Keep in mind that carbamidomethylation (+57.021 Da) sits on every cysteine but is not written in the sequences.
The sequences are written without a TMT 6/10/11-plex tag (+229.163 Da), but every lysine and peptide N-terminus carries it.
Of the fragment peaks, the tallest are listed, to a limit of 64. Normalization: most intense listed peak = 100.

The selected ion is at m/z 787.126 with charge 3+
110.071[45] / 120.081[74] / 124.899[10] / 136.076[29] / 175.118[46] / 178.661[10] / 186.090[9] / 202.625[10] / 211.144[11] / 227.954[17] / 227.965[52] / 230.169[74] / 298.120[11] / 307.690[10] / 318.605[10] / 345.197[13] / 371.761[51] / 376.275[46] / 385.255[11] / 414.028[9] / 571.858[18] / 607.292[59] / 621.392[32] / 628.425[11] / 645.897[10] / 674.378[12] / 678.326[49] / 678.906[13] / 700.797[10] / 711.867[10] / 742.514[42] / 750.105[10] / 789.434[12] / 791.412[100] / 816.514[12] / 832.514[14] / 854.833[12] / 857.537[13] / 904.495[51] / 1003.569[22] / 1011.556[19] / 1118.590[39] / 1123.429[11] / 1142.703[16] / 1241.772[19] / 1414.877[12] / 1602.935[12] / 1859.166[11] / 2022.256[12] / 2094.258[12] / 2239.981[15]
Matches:
#1 DFDALLVDVSVVDKPLR - 99%
Elemental formula: C102[13C]8H181N23[15N]2O31 | Calculated monoisotopic mass: 2358.3564 Da | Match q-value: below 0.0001 | Protein's organism: Drosophila melanogaster | Observed mass: 2358.356 Da
Fragment ions: 120.081 imm F, 175.118 y1, 211.144 PL internal, 230.169 tag ion, 345.197 b1, 371.761 y4++, 385.255 y3, 571.858 y8++, 607.292 b3, 621.392 y9++, 678.326 b4, 678.906 y10++, 742.514 y4, 791.412 b5, 832.514 y13-H2O++, 857.537 y5, 904.495 b6, 1003.569 b7, 1118.590 b8, 1142.703 y8, 1241.772 y9

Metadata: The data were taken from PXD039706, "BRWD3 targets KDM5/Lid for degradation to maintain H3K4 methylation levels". Source species: Drosophila melanogaster. Conditions of this sample: material: embryos; time: 18-24 h after egg laying; extract: anti-HA immunoprecipitation; mixed conditions: BRWD3-HA IP and Oregon-R control IP, 3 replicates each. The protease used was trypsin. MS instrument: Orbitrap Fusion | fragmentation: HCD.